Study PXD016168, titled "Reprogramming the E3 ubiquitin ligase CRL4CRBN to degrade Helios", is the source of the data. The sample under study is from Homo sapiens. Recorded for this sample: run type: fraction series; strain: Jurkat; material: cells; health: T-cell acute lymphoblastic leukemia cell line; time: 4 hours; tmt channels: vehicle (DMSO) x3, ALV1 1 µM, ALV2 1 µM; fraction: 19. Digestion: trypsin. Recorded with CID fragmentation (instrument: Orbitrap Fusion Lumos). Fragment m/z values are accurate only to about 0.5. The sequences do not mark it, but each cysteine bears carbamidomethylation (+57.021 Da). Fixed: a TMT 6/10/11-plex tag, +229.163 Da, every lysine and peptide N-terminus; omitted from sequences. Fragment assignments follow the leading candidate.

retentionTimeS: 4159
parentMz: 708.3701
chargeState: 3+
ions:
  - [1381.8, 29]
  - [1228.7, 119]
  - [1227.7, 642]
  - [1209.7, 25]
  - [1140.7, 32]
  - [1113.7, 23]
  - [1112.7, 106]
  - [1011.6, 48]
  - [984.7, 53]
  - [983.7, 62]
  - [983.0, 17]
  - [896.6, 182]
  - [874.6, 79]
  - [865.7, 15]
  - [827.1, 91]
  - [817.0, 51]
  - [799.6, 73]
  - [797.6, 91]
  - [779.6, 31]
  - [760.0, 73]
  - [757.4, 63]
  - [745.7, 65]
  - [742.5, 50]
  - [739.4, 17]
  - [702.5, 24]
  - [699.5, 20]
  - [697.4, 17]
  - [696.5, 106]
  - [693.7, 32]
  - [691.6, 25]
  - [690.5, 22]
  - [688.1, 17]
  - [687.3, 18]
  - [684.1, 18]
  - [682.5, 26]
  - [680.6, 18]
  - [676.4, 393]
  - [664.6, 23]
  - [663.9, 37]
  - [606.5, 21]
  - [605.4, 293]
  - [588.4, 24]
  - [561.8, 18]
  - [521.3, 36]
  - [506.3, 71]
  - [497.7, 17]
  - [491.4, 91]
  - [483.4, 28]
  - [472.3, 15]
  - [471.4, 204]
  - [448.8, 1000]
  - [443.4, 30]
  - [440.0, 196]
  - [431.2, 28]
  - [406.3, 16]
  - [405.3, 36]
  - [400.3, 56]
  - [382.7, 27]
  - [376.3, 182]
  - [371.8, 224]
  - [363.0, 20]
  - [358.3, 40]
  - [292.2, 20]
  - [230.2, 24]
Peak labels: y1 +K (376.3), y2 +D (491.4), y3 +N (605.4), y4 +H (742.5), y4²⁺ (371.8), y5 +G (799.6), y5²⁺ (400.3), y6 +P (896.6), y6²⁺ (448.8), y7 +D (1011.6), y7²⁺ (506.3), y8 +E (1140.7), y9²⁺ +W (663.9), y12²⁺ +PQT (827.1), b2 +GA (358.3), b3 +I (471.4), b5 +PQ (696.5), b6 +T (797.6), b7 +W (983.7), b8 +E (1112.7), b9 +D (1227.7), b11 +PG (1381.8), b11²⁺ (691.6), b12²⁺ +H (760.0), b13²⁺ +N (817.0), y3-NH3 (588.4), b6-H2O (779.6), b7-H2O²⁺ (483.4), b9-H2O (1209.7), b11-H2O²⁺ (682.5), a3 (443.4), b3+i (472.3), y3+i (606.5), b5+i (697.4), b8+i (1113.7), b9+i (1228.7)
Peptide: GAIPQTWEDPGHNDK
Estimated confidence: very high
Close rivals: none close
Modifications: only the fixed ones
Chemical formula: C88[13C]8H145N23[15N]2O29
Error: +1.7 ppm
Share of listed intensity explained: 76%
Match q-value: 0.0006
Protein: Inorganic pyrophosphatase (PPA1, Q15181)
Location: 95-109
Organism: Homo sapiens
Observed mass: 2122.088 Da
Cleavage: one end was not made by the enzyme
Order not shown by the fragments: G1-A2, P4-Q5